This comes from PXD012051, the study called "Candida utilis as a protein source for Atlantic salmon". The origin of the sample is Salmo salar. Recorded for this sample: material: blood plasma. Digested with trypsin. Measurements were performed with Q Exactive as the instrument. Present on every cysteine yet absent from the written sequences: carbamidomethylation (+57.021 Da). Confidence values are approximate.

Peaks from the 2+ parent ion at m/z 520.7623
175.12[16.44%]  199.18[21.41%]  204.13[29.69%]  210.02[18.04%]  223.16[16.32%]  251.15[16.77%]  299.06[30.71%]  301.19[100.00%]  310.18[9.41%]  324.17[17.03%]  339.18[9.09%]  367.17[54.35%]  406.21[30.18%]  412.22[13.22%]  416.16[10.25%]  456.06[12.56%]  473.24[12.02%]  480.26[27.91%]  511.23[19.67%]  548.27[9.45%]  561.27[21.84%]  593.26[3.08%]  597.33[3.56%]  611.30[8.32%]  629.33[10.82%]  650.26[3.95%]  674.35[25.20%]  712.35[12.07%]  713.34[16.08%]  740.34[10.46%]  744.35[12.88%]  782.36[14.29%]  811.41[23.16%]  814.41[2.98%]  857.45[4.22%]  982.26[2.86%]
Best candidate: (carb)-SVHIMEPGK
Confidence: 90%
Other possibilities: -
Modified residues: carbamylation on the N-terminus; Elemental formula: C44H73N13O14S; Backbone bonds with an ion: 6 of 8; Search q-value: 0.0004
What each peak is: 204.13 = y2, 223.16 = int(HI-CO), 251.15 = int(HI), 301.19 = y3, 339.18 = a3, 367.17 = b3, 406.21 = y7(2+), 412.22 = y4-H2O, 480.26 = b4, 511.23 = int(HIME), 561.27 = y5, 611.30 = b5, 674.35 = y6, 712.35 = a6, 740.34 = b6, 811.41 = y7